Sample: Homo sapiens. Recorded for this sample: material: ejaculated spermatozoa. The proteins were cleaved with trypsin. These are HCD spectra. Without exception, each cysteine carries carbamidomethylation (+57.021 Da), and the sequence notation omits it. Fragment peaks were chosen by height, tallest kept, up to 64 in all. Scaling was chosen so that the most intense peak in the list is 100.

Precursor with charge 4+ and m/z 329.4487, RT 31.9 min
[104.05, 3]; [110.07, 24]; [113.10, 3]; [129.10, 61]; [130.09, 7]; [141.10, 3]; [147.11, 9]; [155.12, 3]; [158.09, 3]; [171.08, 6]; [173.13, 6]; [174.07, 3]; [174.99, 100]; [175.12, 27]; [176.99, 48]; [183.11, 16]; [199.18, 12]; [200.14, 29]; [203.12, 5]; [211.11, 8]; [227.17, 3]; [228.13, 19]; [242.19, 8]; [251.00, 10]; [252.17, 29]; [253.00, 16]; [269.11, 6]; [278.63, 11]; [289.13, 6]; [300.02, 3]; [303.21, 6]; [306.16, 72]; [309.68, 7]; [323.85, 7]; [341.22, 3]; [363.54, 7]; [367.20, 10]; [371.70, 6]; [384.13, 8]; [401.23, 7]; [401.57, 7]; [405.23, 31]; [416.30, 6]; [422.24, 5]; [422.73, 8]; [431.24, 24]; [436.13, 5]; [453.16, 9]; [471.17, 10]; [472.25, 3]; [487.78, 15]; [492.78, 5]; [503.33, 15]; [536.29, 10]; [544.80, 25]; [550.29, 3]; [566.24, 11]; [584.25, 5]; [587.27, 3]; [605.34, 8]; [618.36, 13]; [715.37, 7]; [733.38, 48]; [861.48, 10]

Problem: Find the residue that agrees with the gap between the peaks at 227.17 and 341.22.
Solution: Peak-to-peak difference 114.05; matches asparagine (N), residue mass 114.04.

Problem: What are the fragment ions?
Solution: [(129.10, "y1-18"), (733.38, "y6"), (252.17, "y4^2"), (200.14, "y3-17^2"), (544.80, "y9^2"), (431.24, "y7^2"), (487.78, "y8^2"), (503.33, "y4"), (618.36, "y5"), (199.18, "a2"), (367.20, "y6^2"), (861.48, "y7"), (536.29, "y9-17^2"), (147.11, "y1"), (422.73, "y7-17^2"), (401.57, "y10^3 M+1"), (130.09, "y1-17"), (363.54, "y9^3"), (401.23, "y10^3"), (309.68, "y5^2"), (715.37, "y6-18"), (416.30, "y3"), (303.21, "y2"), (422.24, "y7-18^2"), (472.25, "DSLR internal"), (227.17, "b2"), (341.22, "b3")]

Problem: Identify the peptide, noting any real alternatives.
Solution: LLNLKN[+0.9840]DSLRK (confidence 99%)
Likely co-fragmented peptide: DMHSLVMR, 3+, precursor 330.16. Ions: y1 175.12, y2 306.16, b3 384.13, y3 405.23, b4 471.17, b5 584.25, y5 605.34